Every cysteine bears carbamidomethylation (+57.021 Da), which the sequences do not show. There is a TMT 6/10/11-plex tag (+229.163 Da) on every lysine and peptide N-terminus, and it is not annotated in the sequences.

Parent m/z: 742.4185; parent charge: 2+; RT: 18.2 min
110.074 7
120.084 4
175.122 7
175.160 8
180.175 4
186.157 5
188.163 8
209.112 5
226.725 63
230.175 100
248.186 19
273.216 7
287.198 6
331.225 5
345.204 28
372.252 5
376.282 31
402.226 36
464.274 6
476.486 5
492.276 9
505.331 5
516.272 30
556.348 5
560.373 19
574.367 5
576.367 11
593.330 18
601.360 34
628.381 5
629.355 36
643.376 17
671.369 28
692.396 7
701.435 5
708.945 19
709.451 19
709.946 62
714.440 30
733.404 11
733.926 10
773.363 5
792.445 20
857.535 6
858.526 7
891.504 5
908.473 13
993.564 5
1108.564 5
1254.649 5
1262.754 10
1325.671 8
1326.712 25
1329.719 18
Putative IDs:
- DFTVSEAEK, confident, 99%
Modifications: only the fixed ones
Molecular formula: C60[13C]8H108N12[15N]2O22
Calculated mass: 1482.7972 Da
Precursor error: +17.0 ppm
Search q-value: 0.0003
Neutral mass: 1482.822 Da
Order not shown by the fragments: S5-E6
Fragment matches:
120.084	imm(F)
230.175	intact tag
345.204	b1
376.282	y1
464.274	a2
492.276	b2
505.331	y2
576.367	y3
593.330	b3
692.396	b4
792.445	y5
891.504	y6
908.473	b6
1108.564	b8

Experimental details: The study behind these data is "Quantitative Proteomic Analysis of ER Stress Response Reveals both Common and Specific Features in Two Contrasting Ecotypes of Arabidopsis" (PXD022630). The biological source of the sample is Arabidopsis thaliana. The sample: material: whole seedlings. Proteins were digested with trypsin. Instrument used: Q Exactive. Fragmentation used: HCD.